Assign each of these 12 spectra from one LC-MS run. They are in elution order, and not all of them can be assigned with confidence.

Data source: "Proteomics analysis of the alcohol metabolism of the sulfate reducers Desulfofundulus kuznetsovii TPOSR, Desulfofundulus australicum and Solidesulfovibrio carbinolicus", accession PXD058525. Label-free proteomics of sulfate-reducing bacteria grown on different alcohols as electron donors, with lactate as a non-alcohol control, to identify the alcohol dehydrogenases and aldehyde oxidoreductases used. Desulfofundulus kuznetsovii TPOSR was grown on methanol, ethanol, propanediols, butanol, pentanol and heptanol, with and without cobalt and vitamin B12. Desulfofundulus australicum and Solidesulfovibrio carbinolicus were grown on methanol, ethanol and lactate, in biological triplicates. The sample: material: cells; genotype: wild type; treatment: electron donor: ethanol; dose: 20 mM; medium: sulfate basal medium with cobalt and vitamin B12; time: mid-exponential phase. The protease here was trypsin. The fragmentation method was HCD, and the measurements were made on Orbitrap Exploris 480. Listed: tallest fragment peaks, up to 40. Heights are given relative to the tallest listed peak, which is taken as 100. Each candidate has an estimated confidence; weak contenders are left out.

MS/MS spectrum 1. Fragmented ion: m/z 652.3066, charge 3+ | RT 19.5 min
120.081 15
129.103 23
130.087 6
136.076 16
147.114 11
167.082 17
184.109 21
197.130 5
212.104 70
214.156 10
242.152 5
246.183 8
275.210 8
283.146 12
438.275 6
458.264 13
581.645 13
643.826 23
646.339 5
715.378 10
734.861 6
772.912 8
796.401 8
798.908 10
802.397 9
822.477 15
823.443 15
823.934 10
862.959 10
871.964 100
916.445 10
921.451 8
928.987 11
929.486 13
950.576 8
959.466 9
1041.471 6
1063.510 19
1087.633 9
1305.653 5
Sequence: YFSQGQADVYSADGKYR - about even, 60%; something else - about even, 40%
Peak assignments: 796.401 is y7; 959.466 is y8; 283.146 is a2; 120.081 is imm. F; 136.076 is imm. Y

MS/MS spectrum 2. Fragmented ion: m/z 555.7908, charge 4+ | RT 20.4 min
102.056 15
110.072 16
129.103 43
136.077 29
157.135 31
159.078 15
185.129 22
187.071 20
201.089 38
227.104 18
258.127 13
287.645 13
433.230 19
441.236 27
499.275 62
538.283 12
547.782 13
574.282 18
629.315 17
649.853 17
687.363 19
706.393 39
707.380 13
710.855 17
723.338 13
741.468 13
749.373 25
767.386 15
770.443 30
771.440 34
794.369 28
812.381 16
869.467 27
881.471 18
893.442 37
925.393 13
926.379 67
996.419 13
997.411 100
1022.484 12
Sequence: ARQM(ox)ALLYYTATHSAEHLK - highly likely, 90%
Formula: C98H154N28O29S
Intensity explained: 21%
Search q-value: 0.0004
Peak assignments: 547.782 is y10++; 629.315 is y11++; 710.855 is y12++; 767.386 is y13++; 574.282 is b5; 287.645 is b5++; 687.363 is b6; 129.103 is y1-H2O; 102.056 is imm. E; 110.072 is imm. H; 136.077 is imm. Y

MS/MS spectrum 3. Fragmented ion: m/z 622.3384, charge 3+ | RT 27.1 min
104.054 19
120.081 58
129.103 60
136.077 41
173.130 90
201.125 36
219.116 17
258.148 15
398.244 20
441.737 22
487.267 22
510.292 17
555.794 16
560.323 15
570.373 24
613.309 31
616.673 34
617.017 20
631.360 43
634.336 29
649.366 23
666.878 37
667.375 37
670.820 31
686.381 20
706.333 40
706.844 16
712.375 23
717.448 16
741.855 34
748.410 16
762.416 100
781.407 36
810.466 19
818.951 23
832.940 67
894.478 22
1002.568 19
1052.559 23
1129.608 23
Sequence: TVGAVAGKESALFFNTPR - highly likely, 90%
Formula: C84H133N23O25
Intensity explained: 39%
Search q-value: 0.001
Peak assignments: 487.267 is y4; 634.336 is y5; 781.407 is y6; 894.478 is y7; 1052.559 is y9; 832.940 is y16++; 201.125 is b2; 258.148 is b3; 667.375 is b8-NH3; 441.737 is b10-H2O++; 173.130 is a2; 616.673 is prec-NH3+++; 120.081 is imm. F

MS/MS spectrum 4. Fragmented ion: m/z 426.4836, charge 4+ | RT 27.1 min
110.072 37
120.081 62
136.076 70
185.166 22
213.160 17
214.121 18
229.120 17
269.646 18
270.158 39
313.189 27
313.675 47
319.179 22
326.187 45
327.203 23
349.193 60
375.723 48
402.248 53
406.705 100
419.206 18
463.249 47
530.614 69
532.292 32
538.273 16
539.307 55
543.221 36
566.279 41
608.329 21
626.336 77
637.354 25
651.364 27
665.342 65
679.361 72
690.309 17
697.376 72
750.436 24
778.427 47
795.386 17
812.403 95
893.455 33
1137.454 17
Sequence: IFRDFVIDASHNLR - almost certain, 99%
Formula: C77H119N23O21
Intensity explained: 71%
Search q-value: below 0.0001
Peak assignments: 402.248 is y3; 539.307 is y4; 270.158 is y4++; 626.336 is y5; 313.675 is y5++; 697.376 is y6; 349.193 is y6++; 812.403 is y7; 406.705 is y7++; 463.249 is y8++; 530.614 is y13+++; 532.292 is b4; 679.361 is b5; 778.427 is b6; 608.329 is y5-H2O; 795.386 is y7-NH3; 651.364 is a5; 750.436 is a6; 185.166 is int(VI-CO); 213.160 is int(VI); 229.120 is int(ID); 419.206 is int(FRD); 566.279 is int(FRDF); 110.072 is imm. H; 120.081 is imm. F

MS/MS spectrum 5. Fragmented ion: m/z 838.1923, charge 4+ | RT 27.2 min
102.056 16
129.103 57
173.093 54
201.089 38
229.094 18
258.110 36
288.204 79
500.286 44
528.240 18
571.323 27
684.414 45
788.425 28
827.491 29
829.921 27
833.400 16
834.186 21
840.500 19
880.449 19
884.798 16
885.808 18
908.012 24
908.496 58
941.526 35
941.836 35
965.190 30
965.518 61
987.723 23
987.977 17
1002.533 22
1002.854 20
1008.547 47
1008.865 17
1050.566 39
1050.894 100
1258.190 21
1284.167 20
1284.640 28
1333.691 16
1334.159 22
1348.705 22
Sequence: AEGAQAVAHGATGKGNDQVRFELTTGVLAPDLR - highly likely, 90%
Formula: C143H233N45O48
Intensity explained: 62%
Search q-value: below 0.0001
Peak assignments: 288.204 is y2; 500.286 is y4; 571.323 is y5; 684.414 is y6; 840.500 is y8; 941.526 is y9; 908.012 is y16++; 965.518 is y17++; 1258.190 is y24++; 884.798 is y25+++; 908.496 is y26+++; 965.190 is y28+++; 1050.566 is y31+++; 201.089 is b2; 258.110 is b3; 528.240 is b6; 1284.167 is b26++; 1333.691 is b27++; 173.093 is a2; 102.056 is imm. E; 1050.894 is y31+++ 13C

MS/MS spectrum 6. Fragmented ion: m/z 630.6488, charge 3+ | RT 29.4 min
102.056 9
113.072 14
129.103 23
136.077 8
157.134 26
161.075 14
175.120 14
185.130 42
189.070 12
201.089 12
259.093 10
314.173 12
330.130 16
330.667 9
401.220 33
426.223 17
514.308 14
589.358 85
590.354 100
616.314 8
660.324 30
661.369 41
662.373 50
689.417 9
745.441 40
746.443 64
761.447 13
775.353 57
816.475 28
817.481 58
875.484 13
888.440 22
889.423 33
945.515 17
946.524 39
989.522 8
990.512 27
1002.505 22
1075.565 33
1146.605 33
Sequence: GMADKLSGELLDAYHNR - almost certain, 99%
Formula: C80H128N24O27S
Intensity explained: 23%
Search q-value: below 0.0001
Peak assignments: 175.120 is y1; 426.223 is y3; 660.324 is y5; 330.667 is y5++; 775.353 is y6; 888.440 is y7; 189.070 is b2; 616.314 is b6; 889.423 is b9; 1002.505 is b10; 161.075 is a2; 102.056 is imm. E; 136.077 is imm. Y
Probable co-eluting peptide: LAEEAGVPFLGR, charge 2, m/z 629.85; its peaks: 185.130 is b2; 314.173 is b3; 745.441 is y7; 816.475 is y8; 945.515 is y9

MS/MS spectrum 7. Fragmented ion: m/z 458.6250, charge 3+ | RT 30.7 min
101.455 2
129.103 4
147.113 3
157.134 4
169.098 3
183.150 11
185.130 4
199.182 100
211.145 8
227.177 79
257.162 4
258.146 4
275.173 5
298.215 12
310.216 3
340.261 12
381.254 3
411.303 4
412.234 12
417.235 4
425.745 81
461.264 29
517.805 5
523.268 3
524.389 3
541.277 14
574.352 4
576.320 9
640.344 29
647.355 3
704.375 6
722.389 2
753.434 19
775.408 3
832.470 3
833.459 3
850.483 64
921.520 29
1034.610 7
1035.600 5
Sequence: LLLLAPLVEHQK - almost certain, 99%
Formula: C65H112N16O16
Intensity explained: 97%
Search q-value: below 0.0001
Peak assignments: 147.113 is y1; 275.173 is y2; 412.234 is y3; 541.277 is y4; 640.344 is y5; 753.434 is y6; 850.483 is y7; 425.745 is y7++; 921.520 is y8; 461.264 is y8++; 1034.610 is y9; 517.805 is y9++; 574.352 is y10++; 227.177 is b2; 340.261 is b3; 524.389 is b5; 129.103 is y1-H2O; 257.162 is y2-H2O; 258.146 is y2-NH3; 523.268 is y4-H2O; 832.470 is y7-H2O; 833.459 is y7-NH3; 417.235 is y7-NH3++; 199.182 is a2; 157.134 is int(LA-CO); 169.098 is int(AP); 183.150 is int(PL-CO); 185.130 is int(LA); 211.145 is int(PL); 298.215 is int(LLA); 310.216 is int(PLV); 381.254 is int(APLV); 576.320 is int(PLVEH); 704.375 is int(PLVEHQ)

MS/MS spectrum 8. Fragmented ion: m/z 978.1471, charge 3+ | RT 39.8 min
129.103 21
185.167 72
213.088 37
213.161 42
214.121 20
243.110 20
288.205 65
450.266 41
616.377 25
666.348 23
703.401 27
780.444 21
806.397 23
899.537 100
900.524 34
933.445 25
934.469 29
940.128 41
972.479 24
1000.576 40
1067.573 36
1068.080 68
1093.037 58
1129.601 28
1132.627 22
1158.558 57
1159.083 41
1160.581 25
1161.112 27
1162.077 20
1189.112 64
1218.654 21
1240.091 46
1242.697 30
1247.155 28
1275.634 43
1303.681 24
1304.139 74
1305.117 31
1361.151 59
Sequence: GGPDGGDGGEGGDVVFRANPDLLTLYDLR - highly likely, 90%
Formula: C126H194N36O45
Intensity explained: 28%
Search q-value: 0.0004
Peak assignments: 288.205 is y2; 1218.654 is y10; 780.444 is y13++; 1067.573 is y19++; 1160.581 is y21++; 1189.112 is y22++; 1361.151 is y26++; 940.128 is y27+++; 972.479 is prec-NH3+++; 1068.080 is y19++ 13C

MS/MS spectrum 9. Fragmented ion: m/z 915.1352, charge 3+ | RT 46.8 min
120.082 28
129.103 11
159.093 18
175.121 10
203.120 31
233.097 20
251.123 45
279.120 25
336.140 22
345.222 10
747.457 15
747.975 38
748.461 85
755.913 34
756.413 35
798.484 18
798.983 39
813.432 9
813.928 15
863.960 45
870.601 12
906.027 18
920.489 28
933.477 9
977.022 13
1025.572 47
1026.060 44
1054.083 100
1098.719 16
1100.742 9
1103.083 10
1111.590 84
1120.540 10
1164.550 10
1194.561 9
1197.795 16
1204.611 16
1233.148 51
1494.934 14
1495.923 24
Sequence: FMGWDGPILTDSGGFQVFSLSGLRR - highly likely, 90%
Formula: C125H187N33O35S
Intensity explained: 58%
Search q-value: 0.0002
Peak assignments: 175.121 is y1; 755.913 is y14++; 813.432 is y15++; 863.960 is y16++; 920.489 is y17++; 977.022 is y18++; 1025.572 is y19++; 1054.083 is y20++; 1111.590 is y21++; 1204.611 is y22++; 1233.148 is y23++; 279.120 is b2; 336.140 is b3; 1103.083 is y21-NH3++; 251.123 is a2; 120.082 is imm. F; 159.093 is imm. W; 756.413 is y14++ 13C; 813.928 is y15++ 13C

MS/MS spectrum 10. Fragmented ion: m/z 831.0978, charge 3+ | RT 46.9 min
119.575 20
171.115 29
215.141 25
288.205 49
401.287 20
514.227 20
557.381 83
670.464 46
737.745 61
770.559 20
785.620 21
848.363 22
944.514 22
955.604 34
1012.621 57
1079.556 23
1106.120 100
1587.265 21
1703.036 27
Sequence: ELGMTGEETDITTTGGEVLGVILR - highly likely, 90%
Formula: C105H179N27O40S
Intensity explained: 49%
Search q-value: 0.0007
Peak assignments: 288.205 is y2; 401.287 is y3; 557.381 is y5; 670.464 is y6; 955.604 is y9; 1012.621 is y10; 215.141 is a2; 171.115 is int(LG)

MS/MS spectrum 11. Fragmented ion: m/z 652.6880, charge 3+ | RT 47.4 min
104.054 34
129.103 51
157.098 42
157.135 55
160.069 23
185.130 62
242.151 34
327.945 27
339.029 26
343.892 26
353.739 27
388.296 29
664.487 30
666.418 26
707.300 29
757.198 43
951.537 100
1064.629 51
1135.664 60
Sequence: IAGVADYMALGVEMFKIK - highly likely, 90%
Formula: C90H146N20O24S2
Intensity explained: 67%
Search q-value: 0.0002
Peak assignments: 388.296 is y3; 951.537 is y8; 1064.629 is y9; 1135.664 is y10; 185.130 is b2; 242.151 is b3; 129.103 is y1-H2O; 157.135 is a2; 157.098 is int(GV); 104.054 is imm. M

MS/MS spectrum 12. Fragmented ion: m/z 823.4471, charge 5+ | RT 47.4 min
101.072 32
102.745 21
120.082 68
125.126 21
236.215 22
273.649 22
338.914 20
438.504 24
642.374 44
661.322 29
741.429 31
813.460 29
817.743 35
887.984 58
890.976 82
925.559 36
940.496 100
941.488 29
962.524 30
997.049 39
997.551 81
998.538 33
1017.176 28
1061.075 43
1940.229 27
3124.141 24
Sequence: EILPHIQTQKALSADEFAQIVTDYDYVVLAVGANKPR - about even, 60%; something else - about even, 40%
Peak assignments: 642.374 is y6; 741.429 is y7; 925.559 is y9; 890.976 is y16++; 940.496 is y17++; 997.049 is y18++; 1061.075 is y19++; 887.984 is b16++; 813.460 is b7-H2O; 101.072 is imm. Q; 120.082 is imm. F; 997.551 is y18++ 13C